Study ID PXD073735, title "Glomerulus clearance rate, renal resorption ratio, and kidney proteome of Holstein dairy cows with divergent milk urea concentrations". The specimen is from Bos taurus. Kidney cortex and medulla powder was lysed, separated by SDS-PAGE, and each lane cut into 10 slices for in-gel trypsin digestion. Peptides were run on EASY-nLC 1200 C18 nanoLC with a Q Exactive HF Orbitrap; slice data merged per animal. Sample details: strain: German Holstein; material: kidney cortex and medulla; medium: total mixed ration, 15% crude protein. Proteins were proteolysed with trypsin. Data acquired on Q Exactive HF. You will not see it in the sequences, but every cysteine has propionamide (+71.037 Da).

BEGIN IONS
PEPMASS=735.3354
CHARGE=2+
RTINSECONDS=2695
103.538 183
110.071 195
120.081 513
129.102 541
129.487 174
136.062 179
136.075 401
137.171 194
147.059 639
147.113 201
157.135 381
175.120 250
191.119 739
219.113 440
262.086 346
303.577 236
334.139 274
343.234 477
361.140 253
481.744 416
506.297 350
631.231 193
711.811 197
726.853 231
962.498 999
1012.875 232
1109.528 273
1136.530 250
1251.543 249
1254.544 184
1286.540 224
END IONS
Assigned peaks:
  120.081 Imm-F
  129.102 y(1)-H2O
  136.075 Imm-Y
  147.113 y(1)
  191.119 a(2)
  219.113 b(2)
  334.139 b(3)
  343.234 y(3)
  481.744 y(8)^2
  506.297 y(4)
  1136.530 y(9)
  1251.543 y(10)
Rank 1: AFDCPETEYPVK
Confidence in the match: very strong
Molecular formula: C66H96N14O22S; Monoisotopic mass: 1468.6544 Da; Error: +1.2 ppm; Share of listed intensity explained: 47%; Taxon: Bos taurus